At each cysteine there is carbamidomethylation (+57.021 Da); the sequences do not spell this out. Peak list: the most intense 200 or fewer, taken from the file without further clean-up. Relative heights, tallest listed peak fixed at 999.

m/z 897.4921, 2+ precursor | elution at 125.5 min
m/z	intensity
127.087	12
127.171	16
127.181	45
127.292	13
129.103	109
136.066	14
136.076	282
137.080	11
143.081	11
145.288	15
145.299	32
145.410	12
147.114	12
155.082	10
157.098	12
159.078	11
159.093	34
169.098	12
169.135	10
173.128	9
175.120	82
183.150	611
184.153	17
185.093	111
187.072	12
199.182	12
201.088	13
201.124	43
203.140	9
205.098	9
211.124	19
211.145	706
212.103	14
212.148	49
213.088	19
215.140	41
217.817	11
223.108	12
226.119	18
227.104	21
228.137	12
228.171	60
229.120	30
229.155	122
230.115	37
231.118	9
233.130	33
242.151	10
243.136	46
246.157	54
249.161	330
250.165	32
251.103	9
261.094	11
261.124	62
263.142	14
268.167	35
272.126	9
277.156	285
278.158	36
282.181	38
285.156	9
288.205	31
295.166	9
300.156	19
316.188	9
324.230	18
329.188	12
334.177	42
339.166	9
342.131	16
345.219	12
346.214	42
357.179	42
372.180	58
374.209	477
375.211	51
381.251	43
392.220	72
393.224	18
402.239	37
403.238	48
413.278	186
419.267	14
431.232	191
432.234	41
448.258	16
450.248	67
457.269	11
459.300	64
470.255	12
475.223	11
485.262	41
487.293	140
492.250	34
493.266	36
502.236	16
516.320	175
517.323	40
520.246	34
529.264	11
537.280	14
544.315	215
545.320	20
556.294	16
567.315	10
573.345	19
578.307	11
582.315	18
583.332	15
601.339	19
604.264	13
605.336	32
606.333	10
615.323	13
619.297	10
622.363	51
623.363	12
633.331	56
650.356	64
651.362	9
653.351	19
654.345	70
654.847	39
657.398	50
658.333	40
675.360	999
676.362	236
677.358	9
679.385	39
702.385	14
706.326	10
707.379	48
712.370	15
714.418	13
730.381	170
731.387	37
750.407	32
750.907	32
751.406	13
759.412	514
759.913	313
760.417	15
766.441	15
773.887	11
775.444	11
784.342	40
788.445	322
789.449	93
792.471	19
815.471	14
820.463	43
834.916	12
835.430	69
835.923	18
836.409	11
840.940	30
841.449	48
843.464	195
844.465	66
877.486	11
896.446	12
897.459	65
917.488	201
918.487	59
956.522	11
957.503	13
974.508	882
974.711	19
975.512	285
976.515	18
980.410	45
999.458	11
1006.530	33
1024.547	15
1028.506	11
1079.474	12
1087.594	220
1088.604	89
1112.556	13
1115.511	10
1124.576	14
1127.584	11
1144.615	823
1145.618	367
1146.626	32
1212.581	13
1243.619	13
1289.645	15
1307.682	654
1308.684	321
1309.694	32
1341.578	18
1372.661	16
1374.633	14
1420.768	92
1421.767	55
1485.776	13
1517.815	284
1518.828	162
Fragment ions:
175.120 y1 +R
246.157 y2 +A
450.248 y4 +GF
578.307 y5 +Q
675.360 y6 +P
788.445 y7 +I
917.488 y8 +E
974.508 y9 +G
1087.594 y10 +L
1144.615 y11 +G
1307.682 y12 +Y
654.345 y12++
1420.768 y13 +L
1517.815 y14 +P
759.412 y14++
840.940 y15++ +Y
277.156 b2 +LY
374.209 b3 +P
487.293 b4 +L
650.356 b5 +Y
707.379 b6 +G
820.463 b7 +L
877.486 b8 +G
1006.530 b9 +E
432.234 y4-H2O
658.333 y6-NH3
1127.584 y11-NH3
750.407 y14-H2O++
249.161 a2
346.214 a3
459.300 a4
622.363 a5
679.385 a6
792.471 a7
159.078 GE-CO internal
183.150 PL-CO internal
187.072 GE internal
205.098 GF internal
211.145 PL internal
215.140 EI-CO internal
226.119 PQ internal
228.137 GLG internal
233.130 YP-CO internal
243.136 EI internal
261.124 YP internal
300.156 LGE internal
334.177 LYG internal
357.179 GLGE internal
431.232 PLYG internal
544.315 PLYGL internal
601.339 PLYGLG internal
136.076 imm(Y)
137.080 imm(Y) M+1
184.153 PL-CO internal M+1
212.148 PL internal M+1
250.165 a2 M+1
278.158 b2 M+1
375.211 b3 M+1
545.320 PLYGL internal M+1
623.363 a5 M+1
651.362 b5 M+1
654.847 y12++ M+1
676.362 y6 M+1
750.907 y14-H2O++ M+1
751.406 y14-H2O++ M+2
759.913 y14++ M+1
760.417 y14++ M+2
789.449 y7 M+1
841.449 y15++ M+1
918.487 y8 M+1
975.512 y9 M+1
976.515 y9 M+2
1088.604 y10 M+1
1145.618 y11 M+1
1146.626 y11 M+2
1308.684 y12 M+1
1309.694 y12 M+2
1421.767 y13 M+1
1518.828 y14 M+1
Candidates: {"LYPLYGLGEIPQGFAR": "99%"}
Calculated monoisotopic mass: 1792.9512 Da
Explained intensity: 77%
Bonds covered: 14 of 15
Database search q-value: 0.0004
Taxon: Nematostella vectensis
Precursor neutral mass: 1792.970 Da
Specificity: one end was not made by the enzyme

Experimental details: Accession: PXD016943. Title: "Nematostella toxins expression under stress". The sample comes from Nematostella vectensis. Experimental condition: material: whole polyps (3 females pooled); strain: North Carolina population; treatment: control (20 °C, normal conditions). Proteins were proteolysed with trypsin. Tandem mass spectra were obtained on Q Exactive by means of HCD fragmentation.